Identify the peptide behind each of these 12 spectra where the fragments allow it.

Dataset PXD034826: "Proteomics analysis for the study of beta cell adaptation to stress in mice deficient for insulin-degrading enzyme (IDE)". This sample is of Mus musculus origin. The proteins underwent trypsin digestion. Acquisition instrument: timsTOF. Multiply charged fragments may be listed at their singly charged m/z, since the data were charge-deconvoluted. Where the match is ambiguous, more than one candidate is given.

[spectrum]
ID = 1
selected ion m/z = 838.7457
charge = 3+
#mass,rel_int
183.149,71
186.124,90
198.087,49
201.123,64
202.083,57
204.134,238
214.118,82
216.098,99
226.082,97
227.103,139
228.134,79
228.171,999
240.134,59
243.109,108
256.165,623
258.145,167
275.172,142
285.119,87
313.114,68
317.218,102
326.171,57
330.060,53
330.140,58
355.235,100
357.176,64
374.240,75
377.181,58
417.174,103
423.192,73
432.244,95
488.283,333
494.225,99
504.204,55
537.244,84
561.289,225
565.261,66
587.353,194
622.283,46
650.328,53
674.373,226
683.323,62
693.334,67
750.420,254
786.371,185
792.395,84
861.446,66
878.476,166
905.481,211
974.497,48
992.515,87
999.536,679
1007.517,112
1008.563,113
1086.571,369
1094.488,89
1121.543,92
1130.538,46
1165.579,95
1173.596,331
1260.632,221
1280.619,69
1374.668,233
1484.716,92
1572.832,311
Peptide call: (+57.02)-VVVGEHNLSQNDGTEQYVNVQK
Est. probability: 70%
Labelled peaks: 228.171 a(2), 256.165 b(2), 488.283 y(4), 750.420 y(6), 905.481 b(8), 587.353 y(5), 258.145 y(2)-NH3, 878.476 y(7), 275.172 y(2), 1007.517 y(8), 243.109 int(QN), 355.235 b(3), 216.098 int(SQ), 1165.579 y(10), 186.124 int(VN-CO), 992.515 b(9), 792.395 b(7), 214.118 int(VN), 228.134 int(NL), 374.240 y(3), 1280.619 y(11), 861.446 y(7)-NH3, 201.123 int(LS), 330.140 int(SQN), 377.181 int(YVN), 198.087 int(SQ-H2O), 974.497 b(9)-H2O

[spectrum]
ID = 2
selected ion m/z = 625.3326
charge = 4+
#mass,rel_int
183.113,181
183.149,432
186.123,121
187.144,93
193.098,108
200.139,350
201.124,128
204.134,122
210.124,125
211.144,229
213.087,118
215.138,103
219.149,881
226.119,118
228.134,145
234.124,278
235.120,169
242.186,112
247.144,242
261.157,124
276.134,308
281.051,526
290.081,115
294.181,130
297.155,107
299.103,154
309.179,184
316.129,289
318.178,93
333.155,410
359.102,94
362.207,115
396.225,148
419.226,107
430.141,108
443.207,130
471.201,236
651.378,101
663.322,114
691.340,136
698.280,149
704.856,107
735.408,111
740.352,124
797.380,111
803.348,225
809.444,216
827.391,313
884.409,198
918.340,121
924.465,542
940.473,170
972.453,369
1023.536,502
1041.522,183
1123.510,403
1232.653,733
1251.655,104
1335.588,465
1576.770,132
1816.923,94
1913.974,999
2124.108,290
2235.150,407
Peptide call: VFQPLPH(+57.02)ENKPLTLSSYQTNK
Est. probability: 40%
Close rivals: VFQPLPHENK(+57.02)PLTLSSYQTNK (15%); VFQPLPHE(+57.02)NKPLTLSSYQTNK (10%)
Labelled peaks (first sequence): 1913.974 y(16), 219.149 a(2), 2235.150 y(19)-NH3, 827.391 y(7), 2124.108 y(18), 247.144 b(2), 1041.522 y(9), 940.473 y(8), 261.157 y(2), 740.352 y(6), 362.207 y(3), 663.322 int(PH(+57.02)ENK), 1251.655 y(11), 1816.923 y(15)

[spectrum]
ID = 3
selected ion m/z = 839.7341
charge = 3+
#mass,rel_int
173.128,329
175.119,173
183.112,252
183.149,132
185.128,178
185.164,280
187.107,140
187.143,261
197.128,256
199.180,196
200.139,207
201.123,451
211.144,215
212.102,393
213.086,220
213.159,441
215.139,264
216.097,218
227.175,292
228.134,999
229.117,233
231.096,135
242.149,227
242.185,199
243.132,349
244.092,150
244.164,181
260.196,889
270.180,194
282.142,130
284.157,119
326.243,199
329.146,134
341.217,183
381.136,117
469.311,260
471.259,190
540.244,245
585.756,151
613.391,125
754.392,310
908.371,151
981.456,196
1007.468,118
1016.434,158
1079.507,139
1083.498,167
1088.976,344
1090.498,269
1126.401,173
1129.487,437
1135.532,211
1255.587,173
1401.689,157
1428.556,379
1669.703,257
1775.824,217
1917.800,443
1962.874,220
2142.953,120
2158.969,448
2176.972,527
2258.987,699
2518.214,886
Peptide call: AGVLSQADYLNLVQC(+57.02)ETLEDLK + a calcium ion in place of two protons (+37.947 Da) (site open)
Est. probability: 40%
Labelled peaks: 228.134 b(3), 260.196 y(2), 2176.972 y(18), 2158.969 y(18)-H2O, 1088.976 y(18)^2, 1135.532 y(9), 200.139 a(3), 242.185 y(2)-H2O, 270.180 int(GVL), 341.217 b(4), 2142.953 b(19), 1007.468 y(8)

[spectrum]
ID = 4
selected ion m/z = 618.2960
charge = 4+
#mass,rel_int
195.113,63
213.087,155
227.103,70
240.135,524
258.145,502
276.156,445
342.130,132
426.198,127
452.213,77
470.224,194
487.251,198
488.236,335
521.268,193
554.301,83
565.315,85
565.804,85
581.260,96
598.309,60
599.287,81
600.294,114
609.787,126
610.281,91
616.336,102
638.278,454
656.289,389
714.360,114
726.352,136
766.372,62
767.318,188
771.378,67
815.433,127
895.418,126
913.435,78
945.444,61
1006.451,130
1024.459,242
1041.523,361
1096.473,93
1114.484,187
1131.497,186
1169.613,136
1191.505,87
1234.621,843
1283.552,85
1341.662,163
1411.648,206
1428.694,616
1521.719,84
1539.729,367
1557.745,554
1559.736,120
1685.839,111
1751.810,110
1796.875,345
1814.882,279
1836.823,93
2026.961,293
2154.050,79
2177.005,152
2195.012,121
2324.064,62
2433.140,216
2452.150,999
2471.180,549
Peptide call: EGEKPDEKESGDKPEAQKPN(+0.98)EK
Est. probability: 98%
Labelled peaks: 1428.694 y(13), 1557.745 y(14), 258.145 y(2)-H2O, 638.278 b(6)-H2O, 276.156 y(2), 656.289 b(6), 1539.729 y(14)-H2O, 1041.523 y(9), 1796.875 y(16)-H2O, 488.236 y(4), 2026.961 y(18), 1814.882 y(16), 1024.459 b(9)-H2O, 1411.648 b(13)-H2O, 470.224 y(4)-H2O, 521.268 y(9)^2, 767.318 b(7)-H2O, 1341.662 y(12), 213.087 int(PD), 2177.005 b(20)-H2O, 1169.613 y(10), 342.130 int(PDE), 426.198 b(4)-H2O, 815.433 y(7), 895.418 b(8)-H2O, 2195.012 b(20), 1685.839 y(15), 616.336 y(5), 1836.823 b(17)-H2O, 1283.552 b(12)-H2O, 913.435 b(8), 227.103 int(PE), 2324.064 b(21)

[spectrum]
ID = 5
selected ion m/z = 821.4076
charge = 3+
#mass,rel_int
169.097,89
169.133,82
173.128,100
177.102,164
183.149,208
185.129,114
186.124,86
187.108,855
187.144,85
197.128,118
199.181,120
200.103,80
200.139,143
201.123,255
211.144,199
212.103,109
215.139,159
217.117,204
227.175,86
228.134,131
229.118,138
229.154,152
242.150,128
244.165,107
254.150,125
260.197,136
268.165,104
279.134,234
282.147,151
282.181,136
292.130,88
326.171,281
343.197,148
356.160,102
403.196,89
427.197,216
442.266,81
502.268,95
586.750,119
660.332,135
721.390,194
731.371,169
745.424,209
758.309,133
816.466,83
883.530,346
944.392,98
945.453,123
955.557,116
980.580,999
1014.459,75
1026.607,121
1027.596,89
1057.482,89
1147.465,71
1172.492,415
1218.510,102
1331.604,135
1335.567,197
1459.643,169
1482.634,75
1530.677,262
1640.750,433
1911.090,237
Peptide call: (+57.02)-FSEAEHWLDYFPPLAVQDLK
Est. probability: 30%
Labelled peaks: 980.580 y(9), 1172.492 b(9), 883.530 y(8), 1335.567 b(10), 177.102 a(1), 260.197 y(2), 282.181 int(PLA), 758.309 b(6), 586.750 b(9)^2, 944.392 b(7), 1057.482 b(8), 292.130 b(2), 442.266 y(8)^2, 1482.634 b(11)

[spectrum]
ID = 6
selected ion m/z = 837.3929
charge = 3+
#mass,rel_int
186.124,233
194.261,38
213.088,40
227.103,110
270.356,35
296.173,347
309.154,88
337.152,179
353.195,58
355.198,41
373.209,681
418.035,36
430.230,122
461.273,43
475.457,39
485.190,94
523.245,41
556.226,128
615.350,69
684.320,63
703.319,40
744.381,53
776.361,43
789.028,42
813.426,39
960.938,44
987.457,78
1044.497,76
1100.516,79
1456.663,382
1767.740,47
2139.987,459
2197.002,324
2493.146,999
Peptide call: QGKPEEEAKPDEQGQDEGK(+57.02)PEK
Est. probability: 30%
Labelled peaks: 373.209 y(3), 296.173 b(3)-H2O, 2197.002 y(19), 556.226 int(PEEEA), 485.190 int(PEEE), 987.457 y(8), 1044.497 y(9), 615.350 y(5), 684.320 int(PEEEAK), 744.381 y(6), 355.198 y(3)-H2O, 523.245 b(5)-NH3

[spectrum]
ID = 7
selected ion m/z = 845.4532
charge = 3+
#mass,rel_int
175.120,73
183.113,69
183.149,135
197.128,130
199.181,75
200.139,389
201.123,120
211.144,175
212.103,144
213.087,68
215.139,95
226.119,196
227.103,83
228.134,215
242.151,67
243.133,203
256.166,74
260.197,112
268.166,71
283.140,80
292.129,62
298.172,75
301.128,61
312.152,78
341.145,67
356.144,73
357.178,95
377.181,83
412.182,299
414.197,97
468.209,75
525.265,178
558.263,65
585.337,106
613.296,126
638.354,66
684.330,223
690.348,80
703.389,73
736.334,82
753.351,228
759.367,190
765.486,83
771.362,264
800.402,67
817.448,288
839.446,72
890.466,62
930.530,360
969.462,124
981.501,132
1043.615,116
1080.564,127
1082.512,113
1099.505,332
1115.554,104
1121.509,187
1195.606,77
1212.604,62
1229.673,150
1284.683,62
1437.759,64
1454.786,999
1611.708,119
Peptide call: (+57.02)-GIEGAQASPLVPGAGEIINTDNIIK
Est. probability: 65%
Labelled peaks: 1454.786 y(14), 200.139 a(2), 930.530 y(8), 412.182 int(PGAGE), 817.448 y(7), 771.362 b(8), 753.351 b(8)-H2O, 684.330 b(7), 228.134 b(2), 243.133 int(IE), 226.119 int(PGA), 525.265 int(PGAGEI), 211.144 int(PL), 1229.673 y(11), 183.149 int(PL-CO), 981.501 b(10), 197.128 int(VP), 1080.564 b(11), 613.296 b(6), 1043.615 y(9), 260.197 y(2), 414.197 b(4), 215.139 int(IE-CO), 357.178 b(3), 283.140 int(PGAG), 703.389 y(6), 839.446 parent-H2O^3, 1437.759 y(14)-NH3

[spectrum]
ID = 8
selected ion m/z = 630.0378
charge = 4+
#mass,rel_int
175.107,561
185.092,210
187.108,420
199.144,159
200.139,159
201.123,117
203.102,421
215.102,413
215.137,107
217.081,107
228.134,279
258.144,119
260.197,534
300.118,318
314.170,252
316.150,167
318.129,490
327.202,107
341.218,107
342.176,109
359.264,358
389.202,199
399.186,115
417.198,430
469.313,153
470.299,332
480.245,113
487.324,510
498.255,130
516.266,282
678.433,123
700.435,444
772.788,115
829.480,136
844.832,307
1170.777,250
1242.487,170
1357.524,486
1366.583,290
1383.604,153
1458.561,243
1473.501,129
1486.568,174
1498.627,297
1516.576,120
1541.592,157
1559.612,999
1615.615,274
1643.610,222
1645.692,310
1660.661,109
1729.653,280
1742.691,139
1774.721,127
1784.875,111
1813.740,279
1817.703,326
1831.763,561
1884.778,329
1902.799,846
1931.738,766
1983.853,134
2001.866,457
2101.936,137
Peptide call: TTDVVVAGEFDQGSDEENVQVLK, carrying a calcium ion in place of two protons (+37.947 Da) at an undetermined site
Est. probability: 90%
Labelled peaks: 1559.612 b(15), 1902.799 y(17), 1931.738 b(18), 175.107 a(2), 1831.763 y(16), 260.197 y(2), 487.324 y(4), 318.129 b(3), 2001.866 y(18), 700.435 y(6), 417.198 b(4), 203.102 b(2), 187.108 int(DV-CO), 215.102 int(DV), 359.264 y(3), 470.299 y(4)-NH3, 1884.778 y(17)-H2O, 1817.703 b(17), 300.118 b(3)-H2O, 1645.692 y(14), 1498.627 y(13), 1366.583 y(12)-NH3, 516.266 b(5), 228.134 int(VQ), 1813.740 y(16)-H2O, 314.170 int(DVV), 185.092 b(2)-H2O, 389.202 a(4), 316.150 int(TDV), 199.144 int(VV), 200.139 int(VQ-CO), 1541.592 b(15)-H2O, 469.313 y(4)-H2O, 1383.604 y(12), 829.480 y(7), 1983.853 y(18)-H2O, 498.255 b(5)-H2O, 399.186 b(4)-H2O, 342.176 int(NVQ), 327.202 int(VQV), 217.081 int(TD), 341.218 int(QVL)

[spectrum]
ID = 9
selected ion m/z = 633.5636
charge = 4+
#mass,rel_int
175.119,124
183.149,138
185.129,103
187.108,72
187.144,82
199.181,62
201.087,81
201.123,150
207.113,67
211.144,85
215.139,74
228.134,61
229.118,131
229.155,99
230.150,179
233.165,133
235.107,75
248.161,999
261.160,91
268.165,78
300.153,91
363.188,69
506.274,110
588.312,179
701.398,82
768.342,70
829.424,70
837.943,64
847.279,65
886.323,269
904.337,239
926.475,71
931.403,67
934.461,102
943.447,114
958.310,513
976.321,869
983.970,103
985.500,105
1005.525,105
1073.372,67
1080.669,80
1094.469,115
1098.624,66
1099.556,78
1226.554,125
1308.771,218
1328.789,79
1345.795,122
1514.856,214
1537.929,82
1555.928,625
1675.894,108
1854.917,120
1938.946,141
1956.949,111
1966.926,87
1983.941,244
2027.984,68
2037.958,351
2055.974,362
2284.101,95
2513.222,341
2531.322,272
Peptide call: EATESFASDPILYRPVAVALDTK plus a calcium ion in place of two protons (+37.947 Da), site not determined
Est. probability: 40%
Labelled peaks: 248.161 y(2), 976.321 b(9), 1555.928 y(14), 958.310 b(9)-H2O, 2055.974 b(19), 2037.958 b(19)-H2O, 230.150 y(2)-H2O, 201.123 int(LD-CO), 183.149 int(PI-CO), 229.118 int(LD), 1345.795 y(12), 943.447 b(17)^2, 983.970 b(18)-H2O^2, 185.129 int(AL), 2284.101 b(21), 300.153 int(ALD), 1966.926 b(18)-H2O, 211.144 int(PI), 1537.929 y(14)-H2O, 201.087 b(2), 268.165 int(PVA), 235.107 int(SF), 363.188 y(3), 2027.984 a(19), 207.113 int(SF-CO), 1073.372 b(10)

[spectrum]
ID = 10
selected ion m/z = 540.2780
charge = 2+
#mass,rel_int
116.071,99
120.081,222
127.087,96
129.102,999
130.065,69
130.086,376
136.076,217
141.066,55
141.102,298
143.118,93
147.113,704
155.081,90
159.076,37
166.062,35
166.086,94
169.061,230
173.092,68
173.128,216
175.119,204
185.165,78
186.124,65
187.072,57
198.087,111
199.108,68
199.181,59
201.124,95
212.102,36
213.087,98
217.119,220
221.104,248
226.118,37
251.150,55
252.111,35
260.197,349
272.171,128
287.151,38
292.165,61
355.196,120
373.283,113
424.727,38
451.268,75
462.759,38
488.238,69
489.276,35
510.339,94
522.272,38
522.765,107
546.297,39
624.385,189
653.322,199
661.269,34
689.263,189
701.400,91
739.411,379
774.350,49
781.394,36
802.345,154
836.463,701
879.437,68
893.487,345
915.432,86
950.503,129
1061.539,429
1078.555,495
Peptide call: EGGPN(+0.98)NHLLK
Est. probability: 95%
Labelled peaks: 129.102 y(1)-H2O, 147.113 y(1), 836.463 y(7), 739.411 y(6), 130.086 y(1)-NH3, 260.197 y(2), 893.487 y(8), 169.061 b(2)-H2O, 689.263 b(7)-H2O, 624.385 y(5), 802.345 b(8)-H2O, 950.503 y(9), 373.283 y(3), 510.339 y(4), 915.432 b(9)-H2O, 187.072 b(2), 159.076 a(2), 212.102 int(GGP)

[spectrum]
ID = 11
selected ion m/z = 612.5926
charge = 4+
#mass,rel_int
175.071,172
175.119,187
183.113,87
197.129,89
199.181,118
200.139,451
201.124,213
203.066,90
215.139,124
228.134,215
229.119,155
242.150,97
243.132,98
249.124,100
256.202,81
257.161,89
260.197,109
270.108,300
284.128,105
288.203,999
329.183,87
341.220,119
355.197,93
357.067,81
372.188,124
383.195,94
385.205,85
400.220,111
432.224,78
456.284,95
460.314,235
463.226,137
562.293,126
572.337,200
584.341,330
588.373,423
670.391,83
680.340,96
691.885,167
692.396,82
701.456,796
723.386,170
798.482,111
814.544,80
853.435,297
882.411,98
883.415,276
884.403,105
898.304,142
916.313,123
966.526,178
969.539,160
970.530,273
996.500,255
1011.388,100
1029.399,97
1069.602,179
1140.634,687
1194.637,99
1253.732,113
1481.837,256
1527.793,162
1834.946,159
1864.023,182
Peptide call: (+57.02)-AKDIVPGDIVEIAVGDKVPADIR
Est. probability: 30%
Close rivals: AKD(+57.02)IVPGDIVEIAVGDKVPADIR (30%); AK(+57.02)DIVPGDIVEIAVGDKVPADIR (15%)
Labelled peaks (first sequence): 288.203 y(2), 1140.634 y(11), 584.341 b(5), 270.108 int(PGD), 853.435 b(8), 970.530 y(9), 1481.837 y(14), 228.134 int(AVG), 175.119 y(1), 1864.023 y(18), 1069.602 y(10), 966.526 b(9), 691.885 y(13)^2, 372.188 b(3), 341.220 int(IAVG), 1253.732 y(12), 400.220 int(VGDK), 798.482 y(7), 1194.637 b(11), 456.284 int(KDIV), 383.195 int(PGDI), 257.161 b(2), 385.205 int(GDIV), 670.391 y(6)

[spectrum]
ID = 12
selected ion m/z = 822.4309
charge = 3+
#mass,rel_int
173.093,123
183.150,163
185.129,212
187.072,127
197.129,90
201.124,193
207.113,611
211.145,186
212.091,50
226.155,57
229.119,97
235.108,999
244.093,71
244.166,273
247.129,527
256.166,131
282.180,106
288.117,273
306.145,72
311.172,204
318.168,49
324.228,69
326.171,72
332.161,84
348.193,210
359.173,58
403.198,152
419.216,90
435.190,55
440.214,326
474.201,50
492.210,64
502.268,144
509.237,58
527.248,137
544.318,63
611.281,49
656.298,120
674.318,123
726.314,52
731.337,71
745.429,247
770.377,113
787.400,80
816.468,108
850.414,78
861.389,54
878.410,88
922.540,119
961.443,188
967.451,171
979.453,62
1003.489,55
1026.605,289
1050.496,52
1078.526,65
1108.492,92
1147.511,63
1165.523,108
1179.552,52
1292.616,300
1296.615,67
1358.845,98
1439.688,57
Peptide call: IAAFADAAVDPIDFPLAPAYAVPK + a sodium ion in place of a proton (+21.982 Da) (site open)
Est. probability: 40%
Labelled peaks: 1292.616 b(13), 1026.605 y(10), 244.166 y(2), 745.429 y(7), 185.129 b(2), 967.451 b(10), 256.166 b(3), 816.468 y(8), 226.155 y(2)-H2O, 1439.688 b(14), 611.281 b(6)